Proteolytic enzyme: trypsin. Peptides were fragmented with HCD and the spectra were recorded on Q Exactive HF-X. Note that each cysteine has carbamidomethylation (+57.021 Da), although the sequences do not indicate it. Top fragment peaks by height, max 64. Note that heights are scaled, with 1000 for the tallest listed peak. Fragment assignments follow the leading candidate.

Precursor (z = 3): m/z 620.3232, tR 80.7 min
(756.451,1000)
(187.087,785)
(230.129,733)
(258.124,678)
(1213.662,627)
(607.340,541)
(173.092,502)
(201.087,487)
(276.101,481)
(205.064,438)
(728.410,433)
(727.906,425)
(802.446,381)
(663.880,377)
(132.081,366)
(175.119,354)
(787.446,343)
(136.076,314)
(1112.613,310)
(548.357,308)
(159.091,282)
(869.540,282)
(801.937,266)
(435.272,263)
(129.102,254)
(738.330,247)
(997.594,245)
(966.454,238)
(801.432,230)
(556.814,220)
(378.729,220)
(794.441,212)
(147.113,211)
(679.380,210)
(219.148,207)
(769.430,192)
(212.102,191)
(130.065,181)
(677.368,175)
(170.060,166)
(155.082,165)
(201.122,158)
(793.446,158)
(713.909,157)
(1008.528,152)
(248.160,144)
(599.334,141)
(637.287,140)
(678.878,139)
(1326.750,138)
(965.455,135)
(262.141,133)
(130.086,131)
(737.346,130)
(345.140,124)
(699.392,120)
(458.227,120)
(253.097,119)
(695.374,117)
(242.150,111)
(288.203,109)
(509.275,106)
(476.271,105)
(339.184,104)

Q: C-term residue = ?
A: That is arginine (R).

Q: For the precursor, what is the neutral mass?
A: 1857.948 Da, the result of (m/z minus 1.00728) times 3.

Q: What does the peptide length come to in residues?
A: 16 residues long.

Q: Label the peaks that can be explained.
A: 175.12 (y1 +R), 288.20 (y2 +I), 435.27 (y3 +F), 548.36 (y4 +L), 756.45 (y6 +HA), 378.73 (y6++), 869.54 (y7 +I), 997.59 (y8 +Q), 1112.61 (y9 +D), 556.81 (y9++), 1213.66 (y10 +T), 607.34 (y10++), 1326.75 (y11 +I), 663.88 (y11++), 699.39 (y12++ +A), 727.91 (y13++ +G), 801.43 (y14++ +M[+15.9949]), 258.12 (b2 +AW), 769.43 (y14-CH4SO++), 230.13 (a2), 205.06 (internal M[+15.9949]G), 242.15 (internal QI), 276.10 (internal M[+15.9949]GA), 345.14 (internal TDQ), 458.23 (internal ITDQ), 159.09 (W immonium), 728.41 (y13++ iso1), 801.94 (y14++ iso1), 802.45 (y14++ iso2)

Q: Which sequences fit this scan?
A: AWM[+15.9949]GAITDQIHALFIR
P(correct): 99%
Also possible: nothing close